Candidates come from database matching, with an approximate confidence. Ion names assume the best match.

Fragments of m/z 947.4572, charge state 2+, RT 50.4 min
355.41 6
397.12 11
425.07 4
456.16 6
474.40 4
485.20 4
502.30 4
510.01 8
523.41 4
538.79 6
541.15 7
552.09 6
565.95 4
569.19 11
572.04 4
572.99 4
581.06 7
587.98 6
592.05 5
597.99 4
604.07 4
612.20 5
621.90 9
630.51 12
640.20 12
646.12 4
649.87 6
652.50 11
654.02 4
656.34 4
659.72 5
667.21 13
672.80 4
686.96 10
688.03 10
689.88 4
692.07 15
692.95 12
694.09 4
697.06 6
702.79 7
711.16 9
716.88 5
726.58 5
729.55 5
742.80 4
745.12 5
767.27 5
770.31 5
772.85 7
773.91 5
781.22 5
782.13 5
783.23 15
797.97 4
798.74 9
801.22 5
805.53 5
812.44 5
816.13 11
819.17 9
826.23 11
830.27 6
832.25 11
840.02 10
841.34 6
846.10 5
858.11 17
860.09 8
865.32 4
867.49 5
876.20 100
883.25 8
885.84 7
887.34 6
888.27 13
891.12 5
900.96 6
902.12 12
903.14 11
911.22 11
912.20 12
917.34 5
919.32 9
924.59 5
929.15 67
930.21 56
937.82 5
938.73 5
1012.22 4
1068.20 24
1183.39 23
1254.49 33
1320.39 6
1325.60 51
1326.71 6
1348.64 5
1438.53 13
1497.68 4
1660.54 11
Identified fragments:
397.12	y_3
456.16	b_4
510.01	y_4
541.15	a_5
552.09	b_5-NH3
569.19	b_5
581.06	y_5
612.20	a_6
640.20	b_6
652.50	y_6
711.16	b_7
781.22	y_7
826.23	b_8
865.32	y_8-NH3
1012.22	b_10
1068.20	y_10
1183.39	y_11
1254.49	y_12
1325.60	y_13
1326.71	y_13 M+1
1438.53	y_14
1497.68	b_15
1660.54	b_16
Top hit: TPEQIAADEGTEAALYSK [98%]
Error: -0.3 ppm | Intensity explained: 28% | Backbone bonds with an ion: 12 of 17 | Measured neutral mass: 1892.900 Da

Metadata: Digestion: trypsin. Tandem mass spectra were obtained on Orbitrap Fusion Lumos by means of CID fragmentation. Fragment masses are of low resolution, good to about 0.5 m/z.